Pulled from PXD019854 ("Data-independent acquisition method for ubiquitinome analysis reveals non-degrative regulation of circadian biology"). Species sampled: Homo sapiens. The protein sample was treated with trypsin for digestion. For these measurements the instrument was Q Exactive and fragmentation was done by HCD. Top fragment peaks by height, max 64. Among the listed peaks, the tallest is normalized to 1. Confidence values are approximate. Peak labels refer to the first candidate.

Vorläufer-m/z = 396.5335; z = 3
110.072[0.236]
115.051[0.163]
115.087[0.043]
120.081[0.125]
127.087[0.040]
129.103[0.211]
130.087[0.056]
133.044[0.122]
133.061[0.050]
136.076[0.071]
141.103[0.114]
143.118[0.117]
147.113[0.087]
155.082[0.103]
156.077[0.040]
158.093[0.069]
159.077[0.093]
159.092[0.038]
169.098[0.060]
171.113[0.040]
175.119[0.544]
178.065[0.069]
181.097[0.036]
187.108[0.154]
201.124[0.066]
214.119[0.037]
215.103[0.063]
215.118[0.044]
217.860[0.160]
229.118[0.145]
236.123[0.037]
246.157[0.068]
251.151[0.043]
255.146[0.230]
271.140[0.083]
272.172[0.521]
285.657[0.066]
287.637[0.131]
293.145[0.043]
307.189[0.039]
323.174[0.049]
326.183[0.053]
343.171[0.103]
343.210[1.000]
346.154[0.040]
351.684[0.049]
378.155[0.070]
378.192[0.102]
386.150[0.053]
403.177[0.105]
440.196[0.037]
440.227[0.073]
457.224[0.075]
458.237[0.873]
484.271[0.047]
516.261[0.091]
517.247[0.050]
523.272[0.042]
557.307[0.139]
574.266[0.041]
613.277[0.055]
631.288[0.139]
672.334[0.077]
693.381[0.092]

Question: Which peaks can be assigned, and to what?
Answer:
- 175.119: y1 +R
- 272.172: y2 +P
- 343.210: y3 +A
- 458.237: y4 +D
- 557.307: y5 +V
- 672.334: y6 +D
- 403.177: b2 +C[+57.0215]K[+114.0429]
- 516.261: b3 +L
- 631.288: b4 +D
- 158.093: y1-NH3
- 255.146: y2-NH3
- 326.183: y3-NH3
- 440.227: y4-H2O
- 386.150: b2-NH3
- 613.277: b4-H2O
- 133.044: a1
- 141.103: AP-CO internal
- 169.098: AP internal
- 187.108: DV-CO internal
- 201.124: LD-CO internal
- 215.103: DV internal
- 229.118: LD internal

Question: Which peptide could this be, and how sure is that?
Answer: C[+57.0215]K[+114.0429]LDVDAPR - 99%

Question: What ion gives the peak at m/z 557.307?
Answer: The annotation at m/z 557.307 is y5, which stands for the last 5 residues (VDAPR), charge 1+.